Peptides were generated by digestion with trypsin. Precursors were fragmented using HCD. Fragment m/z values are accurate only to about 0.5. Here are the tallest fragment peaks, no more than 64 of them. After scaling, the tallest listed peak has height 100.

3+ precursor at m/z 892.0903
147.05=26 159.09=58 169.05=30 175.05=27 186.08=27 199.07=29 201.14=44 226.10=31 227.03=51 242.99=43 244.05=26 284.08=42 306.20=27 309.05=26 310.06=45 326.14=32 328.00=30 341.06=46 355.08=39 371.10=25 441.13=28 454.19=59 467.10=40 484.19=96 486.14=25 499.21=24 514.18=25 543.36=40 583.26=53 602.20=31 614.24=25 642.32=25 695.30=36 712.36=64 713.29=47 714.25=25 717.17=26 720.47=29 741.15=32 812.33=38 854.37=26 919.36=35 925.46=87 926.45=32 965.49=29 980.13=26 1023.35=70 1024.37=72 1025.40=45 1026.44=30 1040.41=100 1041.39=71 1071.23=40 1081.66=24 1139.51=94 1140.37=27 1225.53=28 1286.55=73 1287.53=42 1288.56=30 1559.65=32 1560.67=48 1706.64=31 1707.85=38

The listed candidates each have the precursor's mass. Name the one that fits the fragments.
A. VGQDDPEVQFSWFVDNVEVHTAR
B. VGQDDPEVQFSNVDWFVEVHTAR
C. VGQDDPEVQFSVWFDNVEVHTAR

Candidate A, VGQDDPEVQFSWFVDNVEVHTAR. The counts of b and y ions that match are 14 for A, 10 for B and 12 for C.

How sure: 99%
Matched peaks:
159.09	Imm-W
175.05	y1
371.10	b7++
484.19	y4
583.26	y5
602.20	b11++
695.30	b12++ or y6-NH3
712.36	y6
741.15	b7
854.37	y14++
925.46	y8
926.45	y8 M+1
1040.41	y9
1041.39	y9 M+1
1139.51	y10
1140.37	y10 M+1
1286.55	y11
1287.53	y11 M+1
1559.65	y13
1706.64	y14